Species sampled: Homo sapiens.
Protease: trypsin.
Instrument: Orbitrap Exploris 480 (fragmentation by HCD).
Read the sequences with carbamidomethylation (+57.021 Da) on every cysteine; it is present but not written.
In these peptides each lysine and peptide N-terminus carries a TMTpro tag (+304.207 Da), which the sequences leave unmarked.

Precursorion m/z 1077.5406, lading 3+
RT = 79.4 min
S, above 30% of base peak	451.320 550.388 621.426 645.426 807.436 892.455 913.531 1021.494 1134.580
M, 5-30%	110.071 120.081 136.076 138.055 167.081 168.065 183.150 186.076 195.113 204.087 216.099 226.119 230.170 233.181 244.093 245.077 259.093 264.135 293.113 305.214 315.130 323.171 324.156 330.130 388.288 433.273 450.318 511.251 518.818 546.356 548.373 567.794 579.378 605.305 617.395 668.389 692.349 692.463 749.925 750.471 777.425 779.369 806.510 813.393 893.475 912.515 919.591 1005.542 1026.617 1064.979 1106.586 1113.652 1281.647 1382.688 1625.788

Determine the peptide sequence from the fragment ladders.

With m/z 1077.5406 and charge 3+, the precursor has a neutral mass of 3229.600 Da.

The y series is read from the C-terminus and starts from water plus a proton (19.018):
y1 451.320: +432.302 = K(+304.21)
y2 550.388: +99.068 = V
y3 621.426: +71.038 = A
y4 750.471: +129.045 = E
y5 913.531: +163.060 = Y
y6 1026.617: +113.086 = L/I
y7 1113.652: +87.035 = S
The last y ion falls 2116.96 short of MH+, which corresponds to a gap (residues unknown)

b ladder, read from the N-terminal end, beginning with a proton (1.007):
b1 433.273: +432.266 = Q with the terminal +304.21
b2 546.356: +113.083 = L/I
b3 617.395: +71.039 = A
b4 777.425: +160.030 = C(+57.02)
b5 892.455: +115.030 = D
b6 1021.494: +129.039 = E
b7 1134.580: +113.086 = L/I
b8 1281.647: +147.067 = F
b9 1382.688: +101.041 = T
b11 1625.788: +243.100 = perhaps D + Q, or E + N, or G + W (order unknown)

From b 1625.788, y 1113.652 and the neutral mass: 492.17 = a gap (residues unknown)

Together the steps give QLACDELFT<243.100><492.17>SLYEAVK, with each open stretch written as its mass. L = Leu or Ile.

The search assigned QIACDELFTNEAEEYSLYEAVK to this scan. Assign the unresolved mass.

NE weighs 243.086, for the gap of 243.100.
AEEY weighs 492.186, for the gap of 492.17.
Total: 3229.599 Da calculated, 3229.600 Da from the precursor.

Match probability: 0.99
Explained peaks: 120.081 immonium F; 136.076 immonium Y; 216.099 int. TN; 244.093 int. NE; 245.077 int. DE; 259.093 int. EE; 293.113 int. EY; 305.214 tag ion; 315.130 int. NEA; 330.130 int. EAE; 433.273 b1; 451.320 y1; 546.356 b2; 550.388 y2; 617.395 b3; 621.426 y3; 750.471 y4; 777.425 b4; 892.455 b5; 913.531 y5; 1021.494 b6; 1026.617 y6; 1106.586 a7; 1113.652 y7; 1134.580 b7; 1281.647 b8; 1382.688 b9; 1625.788 b11